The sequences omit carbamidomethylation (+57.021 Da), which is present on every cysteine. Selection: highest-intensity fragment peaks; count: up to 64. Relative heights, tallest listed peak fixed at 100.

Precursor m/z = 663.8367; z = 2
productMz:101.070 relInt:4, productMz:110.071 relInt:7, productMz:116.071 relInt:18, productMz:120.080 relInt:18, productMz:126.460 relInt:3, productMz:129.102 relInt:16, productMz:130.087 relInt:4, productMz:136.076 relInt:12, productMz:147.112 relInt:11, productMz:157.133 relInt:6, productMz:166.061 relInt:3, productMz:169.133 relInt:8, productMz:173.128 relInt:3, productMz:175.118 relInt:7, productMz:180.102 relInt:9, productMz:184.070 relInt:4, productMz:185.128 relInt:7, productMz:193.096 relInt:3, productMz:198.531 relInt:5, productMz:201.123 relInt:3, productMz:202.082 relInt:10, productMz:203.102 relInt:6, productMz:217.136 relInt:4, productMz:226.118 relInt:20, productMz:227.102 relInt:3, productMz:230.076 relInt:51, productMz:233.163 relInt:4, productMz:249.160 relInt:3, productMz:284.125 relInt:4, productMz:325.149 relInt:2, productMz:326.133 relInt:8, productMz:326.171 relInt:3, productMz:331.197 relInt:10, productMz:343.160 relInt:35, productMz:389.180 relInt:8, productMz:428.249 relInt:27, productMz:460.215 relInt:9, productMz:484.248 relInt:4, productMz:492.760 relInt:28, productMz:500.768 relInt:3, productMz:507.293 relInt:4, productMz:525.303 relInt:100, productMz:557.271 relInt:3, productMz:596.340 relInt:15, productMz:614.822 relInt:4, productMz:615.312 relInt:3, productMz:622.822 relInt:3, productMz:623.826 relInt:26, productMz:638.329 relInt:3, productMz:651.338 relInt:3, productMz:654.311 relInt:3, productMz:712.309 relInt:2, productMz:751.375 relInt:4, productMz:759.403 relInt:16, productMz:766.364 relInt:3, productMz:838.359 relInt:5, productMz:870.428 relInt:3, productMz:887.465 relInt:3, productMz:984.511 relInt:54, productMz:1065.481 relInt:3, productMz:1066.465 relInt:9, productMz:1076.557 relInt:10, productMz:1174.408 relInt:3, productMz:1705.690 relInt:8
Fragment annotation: 525.30 -> y5, 984.51 -> y9, 230.08 -> b2, 343.16 -> b3, 492.76 -> y9++, 428.25 -> y4, 226.12 -> internal PQ, 129.10 -> y1-H2O, 759.40 -> y7, 596.34 -> y6, 136.08 -> Y immonium, 147.11 -> y1, 202.08 -> a2, 331.20 -> y3, 460.22 -> internal PQYA, 326.13 -> b3-NH3, 389.18 -> internal PQY, 507.29 -> y5-H2O, 101.07 -> Q immonium, 130.09 -> y1-NH3, 484.25 -> y9-NH3++, 557.27 -> internal PQYAP, 326.17 -> internal DLP, 887.47 -> y8, 870.43 -> y8-NH3, 325.15 -> b3-H2O
Putative peptide: NDLPQYAPPPSK
Certainty: confident
Mods: none
Molecular formula: C60H91N15O19
Precursor error: -2.0 ppm
Matched intensity: 68%
Cleavages seen: 9 of 11
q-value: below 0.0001
Organism: Sordaria macrospora
Residues whose order the peaks leave open: N1-D2, P10-S11

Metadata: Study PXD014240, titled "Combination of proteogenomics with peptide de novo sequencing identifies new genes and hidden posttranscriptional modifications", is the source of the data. Biological source: Sordaria macrospora. The sample: strain: R19027 (wild type); genotype: wild type; genome: PRJNA391581; material: mycelium; time: 7 days; medium: BMM liquid medium; method: trypsin digestion, pH 8. The proteins were cleaved with trypsin.